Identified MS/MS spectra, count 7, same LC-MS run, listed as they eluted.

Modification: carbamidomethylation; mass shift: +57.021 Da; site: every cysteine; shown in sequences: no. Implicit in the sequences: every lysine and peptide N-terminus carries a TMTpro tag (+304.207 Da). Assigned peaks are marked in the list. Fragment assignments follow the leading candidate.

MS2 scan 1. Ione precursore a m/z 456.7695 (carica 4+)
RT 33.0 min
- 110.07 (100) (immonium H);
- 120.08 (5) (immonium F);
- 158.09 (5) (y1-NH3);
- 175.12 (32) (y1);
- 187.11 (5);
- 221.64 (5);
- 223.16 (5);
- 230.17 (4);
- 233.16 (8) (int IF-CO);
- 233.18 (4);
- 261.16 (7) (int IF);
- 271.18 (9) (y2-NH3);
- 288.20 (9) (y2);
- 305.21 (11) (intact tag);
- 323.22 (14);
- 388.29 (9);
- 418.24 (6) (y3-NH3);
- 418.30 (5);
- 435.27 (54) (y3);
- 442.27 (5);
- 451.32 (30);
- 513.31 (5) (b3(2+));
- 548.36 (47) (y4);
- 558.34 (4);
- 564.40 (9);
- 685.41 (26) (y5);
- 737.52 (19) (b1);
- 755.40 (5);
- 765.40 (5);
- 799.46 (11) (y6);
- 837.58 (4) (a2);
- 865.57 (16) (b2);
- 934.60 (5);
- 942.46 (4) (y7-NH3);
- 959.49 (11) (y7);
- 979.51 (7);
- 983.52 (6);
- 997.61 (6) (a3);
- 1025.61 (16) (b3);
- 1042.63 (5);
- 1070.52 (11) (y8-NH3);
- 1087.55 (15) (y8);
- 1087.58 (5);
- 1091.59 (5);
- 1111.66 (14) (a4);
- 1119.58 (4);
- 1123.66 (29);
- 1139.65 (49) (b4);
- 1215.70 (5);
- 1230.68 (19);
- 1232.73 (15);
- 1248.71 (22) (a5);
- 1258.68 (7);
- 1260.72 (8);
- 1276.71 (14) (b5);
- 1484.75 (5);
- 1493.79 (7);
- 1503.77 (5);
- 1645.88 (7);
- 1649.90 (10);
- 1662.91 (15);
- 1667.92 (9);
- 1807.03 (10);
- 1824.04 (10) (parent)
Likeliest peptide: KQCNHIFLR [firm, 99%]
Explained intensity: 65% | Source protein: Serine/threonine-protein phosphatase 2A 56 kDa regulatory subunit beta isoform (Ppp2r5b, Q80W83) | Species: Rattus norvegicus | Order taken from the database: none

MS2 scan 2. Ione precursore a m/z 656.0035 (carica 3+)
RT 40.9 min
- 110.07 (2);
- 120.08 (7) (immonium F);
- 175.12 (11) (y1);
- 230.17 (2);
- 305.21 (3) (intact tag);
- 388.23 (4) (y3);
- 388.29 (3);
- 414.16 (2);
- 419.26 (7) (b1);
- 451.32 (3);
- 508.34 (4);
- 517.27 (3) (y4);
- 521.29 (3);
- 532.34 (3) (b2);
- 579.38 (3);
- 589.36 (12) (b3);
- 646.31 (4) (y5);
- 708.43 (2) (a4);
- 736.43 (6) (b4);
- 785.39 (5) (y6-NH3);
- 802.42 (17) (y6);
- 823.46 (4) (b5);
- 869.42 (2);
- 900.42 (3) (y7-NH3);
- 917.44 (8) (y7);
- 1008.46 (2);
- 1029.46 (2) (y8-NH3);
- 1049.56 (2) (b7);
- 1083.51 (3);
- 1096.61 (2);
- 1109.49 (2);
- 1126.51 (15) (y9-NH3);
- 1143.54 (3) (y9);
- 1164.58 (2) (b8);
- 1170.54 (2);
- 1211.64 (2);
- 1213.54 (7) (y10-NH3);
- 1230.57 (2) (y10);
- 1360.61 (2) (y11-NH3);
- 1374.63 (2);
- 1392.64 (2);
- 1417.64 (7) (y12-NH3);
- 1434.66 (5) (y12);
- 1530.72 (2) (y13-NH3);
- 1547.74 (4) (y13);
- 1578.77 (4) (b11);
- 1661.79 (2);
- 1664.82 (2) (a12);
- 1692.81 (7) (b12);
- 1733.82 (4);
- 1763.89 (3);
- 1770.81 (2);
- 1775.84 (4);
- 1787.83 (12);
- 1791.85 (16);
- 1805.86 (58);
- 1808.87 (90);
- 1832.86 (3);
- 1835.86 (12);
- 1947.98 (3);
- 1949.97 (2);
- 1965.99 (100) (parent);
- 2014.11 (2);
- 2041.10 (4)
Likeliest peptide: NLGFSPEDREENVR [firm, 99%]
Explained intensity: 51% | Order taken from the database: P6-E7

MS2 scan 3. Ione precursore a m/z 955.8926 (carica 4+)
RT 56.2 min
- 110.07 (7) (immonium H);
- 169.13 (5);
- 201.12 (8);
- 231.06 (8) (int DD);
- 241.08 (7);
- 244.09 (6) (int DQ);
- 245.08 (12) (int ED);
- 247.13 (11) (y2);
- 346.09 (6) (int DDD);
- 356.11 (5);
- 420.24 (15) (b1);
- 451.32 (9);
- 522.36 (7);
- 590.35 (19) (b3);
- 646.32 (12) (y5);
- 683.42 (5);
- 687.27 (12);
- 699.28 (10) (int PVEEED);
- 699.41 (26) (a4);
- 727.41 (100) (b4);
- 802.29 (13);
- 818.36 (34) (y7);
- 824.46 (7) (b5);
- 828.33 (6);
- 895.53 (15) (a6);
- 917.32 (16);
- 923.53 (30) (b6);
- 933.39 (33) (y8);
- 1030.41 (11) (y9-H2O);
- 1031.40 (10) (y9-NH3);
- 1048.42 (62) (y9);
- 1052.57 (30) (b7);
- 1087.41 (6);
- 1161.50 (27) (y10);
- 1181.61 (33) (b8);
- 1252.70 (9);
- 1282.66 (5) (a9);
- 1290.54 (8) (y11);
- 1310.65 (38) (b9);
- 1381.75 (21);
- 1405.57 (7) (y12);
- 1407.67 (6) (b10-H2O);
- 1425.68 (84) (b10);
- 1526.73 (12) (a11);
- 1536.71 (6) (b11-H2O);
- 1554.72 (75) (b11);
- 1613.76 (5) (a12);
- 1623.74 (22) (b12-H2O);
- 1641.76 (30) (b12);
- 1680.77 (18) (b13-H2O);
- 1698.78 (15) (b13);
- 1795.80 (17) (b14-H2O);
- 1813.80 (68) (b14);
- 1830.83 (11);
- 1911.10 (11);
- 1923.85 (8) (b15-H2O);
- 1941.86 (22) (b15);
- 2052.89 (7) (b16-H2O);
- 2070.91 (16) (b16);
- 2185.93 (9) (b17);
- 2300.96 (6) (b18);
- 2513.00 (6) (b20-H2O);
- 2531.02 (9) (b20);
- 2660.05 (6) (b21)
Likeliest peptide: DLGHPVEEEDESGDQEDDDDELDDGDRDQDI [firm, 99%]
Explained intensity: 87% | Source protein: General vesicular transport factor p115 (Uso1, P41542) | Species: Rattus norvegicus | Order taken from the database: L2-G3, G25-D26, R27-Q29, D30-I31

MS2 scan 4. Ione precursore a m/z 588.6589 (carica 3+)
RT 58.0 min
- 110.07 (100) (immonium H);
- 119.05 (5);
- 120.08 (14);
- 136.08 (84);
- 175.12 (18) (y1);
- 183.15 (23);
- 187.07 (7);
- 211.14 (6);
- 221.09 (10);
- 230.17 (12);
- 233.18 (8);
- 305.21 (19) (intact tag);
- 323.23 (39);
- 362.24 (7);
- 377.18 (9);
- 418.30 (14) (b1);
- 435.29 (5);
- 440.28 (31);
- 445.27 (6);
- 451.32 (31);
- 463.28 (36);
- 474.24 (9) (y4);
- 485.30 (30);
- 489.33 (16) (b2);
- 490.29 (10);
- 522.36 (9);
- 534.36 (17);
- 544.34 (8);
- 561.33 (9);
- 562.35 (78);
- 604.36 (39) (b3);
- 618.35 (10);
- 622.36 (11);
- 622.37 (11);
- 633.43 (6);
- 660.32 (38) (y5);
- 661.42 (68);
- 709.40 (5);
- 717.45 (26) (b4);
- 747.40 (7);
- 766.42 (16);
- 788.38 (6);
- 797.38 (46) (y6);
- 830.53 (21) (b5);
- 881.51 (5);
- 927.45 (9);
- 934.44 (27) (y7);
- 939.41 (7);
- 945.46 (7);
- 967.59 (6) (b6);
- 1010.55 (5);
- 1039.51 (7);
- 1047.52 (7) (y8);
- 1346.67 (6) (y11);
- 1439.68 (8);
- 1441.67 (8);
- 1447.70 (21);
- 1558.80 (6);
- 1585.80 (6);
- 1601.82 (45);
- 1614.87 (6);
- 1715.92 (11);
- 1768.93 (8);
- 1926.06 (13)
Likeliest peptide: LADIIHHWNANR [firm, 99%]
Explained intensity: 33% | Source protein: Afadin (Afdn, O35889) | Species: Rattus norvegicus | Order taken from the database: N9-N11

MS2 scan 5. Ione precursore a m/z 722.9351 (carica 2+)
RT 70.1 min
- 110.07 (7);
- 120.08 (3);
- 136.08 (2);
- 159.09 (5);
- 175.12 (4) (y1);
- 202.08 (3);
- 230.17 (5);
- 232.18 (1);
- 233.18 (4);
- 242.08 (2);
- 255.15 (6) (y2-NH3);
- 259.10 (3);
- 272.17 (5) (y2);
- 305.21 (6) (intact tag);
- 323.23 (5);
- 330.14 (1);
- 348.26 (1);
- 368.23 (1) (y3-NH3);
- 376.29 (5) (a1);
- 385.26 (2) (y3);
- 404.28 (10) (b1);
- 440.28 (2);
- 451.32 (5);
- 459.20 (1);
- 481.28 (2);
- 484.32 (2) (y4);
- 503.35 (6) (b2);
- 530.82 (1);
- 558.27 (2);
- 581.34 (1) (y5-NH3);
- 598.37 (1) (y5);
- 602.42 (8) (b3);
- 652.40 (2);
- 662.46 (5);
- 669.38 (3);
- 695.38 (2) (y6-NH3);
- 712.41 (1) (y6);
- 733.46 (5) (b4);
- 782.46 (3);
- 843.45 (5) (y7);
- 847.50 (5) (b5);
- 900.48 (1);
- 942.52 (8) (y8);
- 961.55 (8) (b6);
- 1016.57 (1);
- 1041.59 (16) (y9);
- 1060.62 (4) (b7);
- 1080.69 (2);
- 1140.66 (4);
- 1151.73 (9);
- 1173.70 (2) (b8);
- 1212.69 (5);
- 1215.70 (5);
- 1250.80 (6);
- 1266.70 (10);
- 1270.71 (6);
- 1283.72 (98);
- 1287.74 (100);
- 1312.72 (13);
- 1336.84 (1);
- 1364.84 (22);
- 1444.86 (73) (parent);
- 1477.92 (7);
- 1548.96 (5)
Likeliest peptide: VVVMNNVLPR [firm, 99%]
Explained intensity: 34% | Source protein: Phosphatidylinositol 4-phosphate 5-kinase type-1 gamma (Pip5k1c, Q5I6B8) | Species: Rattus norvegicus | Order taken from the database: none

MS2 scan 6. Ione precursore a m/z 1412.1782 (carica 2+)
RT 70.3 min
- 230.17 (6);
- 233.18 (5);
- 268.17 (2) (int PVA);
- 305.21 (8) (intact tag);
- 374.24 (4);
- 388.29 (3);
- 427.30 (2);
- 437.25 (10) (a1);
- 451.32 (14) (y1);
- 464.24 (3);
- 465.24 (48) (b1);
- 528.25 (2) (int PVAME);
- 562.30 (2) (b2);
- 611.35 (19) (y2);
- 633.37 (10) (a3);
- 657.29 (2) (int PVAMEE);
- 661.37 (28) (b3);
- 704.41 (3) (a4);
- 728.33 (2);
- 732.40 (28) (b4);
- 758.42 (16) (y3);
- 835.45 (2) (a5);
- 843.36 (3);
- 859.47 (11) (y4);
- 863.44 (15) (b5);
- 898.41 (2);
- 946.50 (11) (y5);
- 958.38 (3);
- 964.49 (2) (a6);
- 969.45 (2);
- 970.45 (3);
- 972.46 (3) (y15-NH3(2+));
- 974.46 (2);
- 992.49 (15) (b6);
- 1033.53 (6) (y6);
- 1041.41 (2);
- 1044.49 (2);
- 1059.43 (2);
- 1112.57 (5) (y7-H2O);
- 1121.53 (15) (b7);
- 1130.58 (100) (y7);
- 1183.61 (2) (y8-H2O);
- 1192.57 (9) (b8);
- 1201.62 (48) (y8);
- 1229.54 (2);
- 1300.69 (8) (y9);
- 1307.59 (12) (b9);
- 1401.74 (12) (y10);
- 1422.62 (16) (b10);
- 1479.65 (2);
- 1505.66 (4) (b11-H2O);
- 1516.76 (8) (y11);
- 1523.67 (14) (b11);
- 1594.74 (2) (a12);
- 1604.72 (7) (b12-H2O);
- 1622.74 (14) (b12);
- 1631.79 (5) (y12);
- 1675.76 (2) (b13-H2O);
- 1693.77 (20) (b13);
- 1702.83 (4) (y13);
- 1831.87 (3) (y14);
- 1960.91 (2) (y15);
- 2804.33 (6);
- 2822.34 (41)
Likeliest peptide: CPVAMEEADDTVAPSSTFCK [firm, 99%]
Explained intensity: 85% | Source protein: Beta-arrestin-1 (Arrb1, P29066) | Species: Rattus norvegicus | Order taken from the database: none

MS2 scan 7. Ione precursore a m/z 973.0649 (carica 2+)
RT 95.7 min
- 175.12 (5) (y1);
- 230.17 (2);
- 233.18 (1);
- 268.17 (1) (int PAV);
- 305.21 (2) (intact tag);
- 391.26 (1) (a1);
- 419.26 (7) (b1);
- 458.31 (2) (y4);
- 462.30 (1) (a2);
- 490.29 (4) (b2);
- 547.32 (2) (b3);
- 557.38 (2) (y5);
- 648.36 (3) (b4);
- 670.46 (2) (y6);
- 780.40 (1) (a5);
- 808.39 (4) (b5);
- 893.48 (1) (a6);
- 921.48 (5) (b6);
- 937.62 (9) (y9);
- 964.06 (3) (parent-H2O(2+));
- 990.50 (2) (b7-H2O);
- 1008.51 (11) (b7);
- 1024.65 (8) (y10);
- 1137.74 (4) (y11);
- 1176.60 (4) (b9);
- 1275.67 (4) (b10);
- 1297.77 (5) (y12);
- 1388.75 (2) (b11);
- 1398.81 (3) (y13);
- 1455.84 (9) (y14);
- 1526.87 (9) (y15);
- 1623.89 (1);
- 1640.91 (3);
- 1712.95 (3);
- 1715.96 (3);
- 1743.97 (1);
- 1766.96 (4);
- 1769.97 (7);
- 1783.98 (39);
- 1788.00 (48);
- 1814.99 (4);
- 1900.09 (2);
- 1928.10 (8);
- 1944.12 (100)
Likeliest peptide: NAGTCLSPAVIVGLLR [firm, 99%]
Explained intensity: 34% | Source protein: D-3-phosphoglycerate dehydrogenase (Phgdh, O08651) | Species: Rattus norvegicus | Order taken from the database: P8-A9, G13-L15

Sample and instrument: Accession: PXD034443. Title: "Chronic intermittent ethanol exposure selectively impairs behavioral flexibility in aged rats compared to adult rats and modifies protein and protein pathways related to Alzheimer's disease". Taxonomy: Rattus norvegicus. Sample details: material: hippocampus; time: aged (70 weeks old at start); tmt mix: ethanol gavage and water gavage rats; fraction: 18. Proteolytic enzyme: trypsin. MS/MS acquired on Q Exactive HF.